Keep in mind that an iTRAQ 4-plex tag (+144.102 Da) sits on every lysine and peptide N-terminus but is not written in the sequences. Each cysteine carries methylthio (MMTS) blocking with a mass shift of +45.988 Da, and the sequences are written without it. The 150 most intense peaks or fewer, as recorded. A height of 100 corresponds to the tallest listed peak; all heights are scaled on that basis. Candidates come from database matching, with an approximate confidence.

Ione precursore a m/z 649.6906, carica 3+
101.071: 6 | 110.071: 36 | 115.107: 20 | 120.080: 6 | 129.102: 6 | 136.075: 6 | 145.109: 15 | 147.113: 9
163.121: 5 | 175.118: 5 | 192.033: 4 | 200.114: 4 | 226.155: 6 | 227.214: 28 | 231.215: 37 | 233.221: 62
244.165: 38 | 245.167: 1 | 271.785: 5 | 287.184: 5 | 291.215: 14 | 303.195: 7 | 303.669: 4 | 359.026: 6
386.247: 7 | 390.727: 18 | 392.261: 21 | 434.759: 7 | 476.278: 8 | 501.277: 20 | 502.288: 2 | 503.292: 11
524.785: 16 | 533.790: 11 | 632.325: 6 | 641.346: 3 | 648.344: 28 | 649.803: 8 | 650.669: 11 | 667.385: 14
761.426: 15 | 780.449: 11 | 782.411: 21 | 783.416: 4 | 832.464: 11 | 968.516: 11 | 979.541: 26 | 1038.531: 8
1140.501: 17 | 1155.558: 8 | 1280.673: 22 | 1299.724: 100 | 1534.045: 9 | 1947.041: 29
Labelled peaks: 291.215 is y1 +K, 392.261 is y2 +T, 667.385 is y4 +FQ, 782.411 is y5 +D, 968.516 is y7 +SV, 780.449 is b4, 390.727 is b4(2+), 979.541 is b6 +AQ, 533.790 is b7(2+) +S, 1280.673 is b9 +VD, 503.292 is y3-17, 524.785 is b7-18(2+), 632.325 is b9-17(2+), 1947.041 is precursor, 101.071 is imm Q, 120.080 is imm F, 136.075 is imm Y, 145.109 is intact tag, 115.107 is tag reporter, 783.416 is y5 13C
Proposed sequence: YKAEAQSVDFQTK 99%
PTMs: only the fixed ones
Chemical formula: C79[13C]9H139N20[15N]3O26
Calculated monoisotopic mass: 1946.0475 Da
Share of listed intensity explained: 35%
Stretches of unproven order: Y1-E4, A5-Q6, F10-Q11

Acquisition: Species in the dataset: Triticum aestivum and Triticum turgidum subsp. durum. Conditions of this sample: material: wholemeal flour (grain); extract: total extractable protein (50% 1-propanol, Tris-HCl, DTT), tryptic peptides; itraq mix: control cultivar (114, 116) and ATI-silenced line (115, 117). Proteolytic enzyme: trypsin. Spectrometer: Q Exactive HF.